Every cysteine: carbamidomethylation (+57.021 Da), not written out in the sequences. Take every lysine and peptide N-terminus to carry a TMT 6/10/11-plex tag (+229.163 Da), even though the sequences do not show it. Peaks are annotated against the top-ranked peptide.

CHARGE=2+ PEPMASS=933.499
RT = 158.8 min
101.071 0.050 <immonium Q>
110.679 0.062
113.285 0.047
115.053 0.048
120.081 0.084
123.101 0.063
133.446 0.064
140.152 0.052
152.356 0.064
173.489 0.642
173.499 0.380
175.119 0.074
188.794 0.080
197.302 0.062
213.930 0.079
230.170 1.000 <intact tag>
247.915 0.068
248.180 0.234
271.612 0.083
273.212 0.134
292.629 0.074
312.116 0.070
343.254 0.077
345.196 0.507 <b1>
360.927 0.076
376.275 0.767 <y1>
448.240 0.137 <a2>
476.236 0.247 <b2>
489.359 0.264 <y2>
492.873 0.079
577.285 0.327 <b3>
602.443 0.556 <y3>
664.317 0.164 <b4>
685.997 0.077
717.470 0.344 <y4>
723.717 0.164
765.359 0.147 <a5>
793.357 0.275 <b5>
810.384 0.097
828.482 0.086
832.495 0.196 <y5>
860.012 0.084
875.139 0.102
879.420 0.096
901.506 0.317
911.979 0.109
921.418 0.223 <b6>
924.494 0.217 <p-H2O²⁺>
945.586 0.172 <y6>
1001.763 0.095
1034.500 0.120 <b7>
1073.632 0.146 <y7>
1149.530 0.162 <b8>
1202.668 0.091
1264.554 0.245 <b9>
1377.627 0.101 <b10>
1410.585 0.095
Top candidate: DMTSEQLDDILK
Est. probability: 0.99
Next best: none
PTMs: only the fixed ones
Chemical formula: C74[13C]8H138N16[15N]2O28S
Bond coverage: 11 of 11

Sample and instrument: The biological source of the sample is Sus scrofa domesticus. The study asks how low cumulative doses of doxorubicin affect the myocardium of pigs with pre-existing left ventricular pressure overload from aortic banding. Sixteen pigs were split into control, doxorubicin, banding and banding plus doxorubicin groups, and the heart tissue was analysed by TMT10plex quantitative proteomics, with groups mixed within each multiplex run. The proteins had been digested by trypsin. Peptides were fragmented with HCD and the spectra were recorded on Orbitrap Fusion.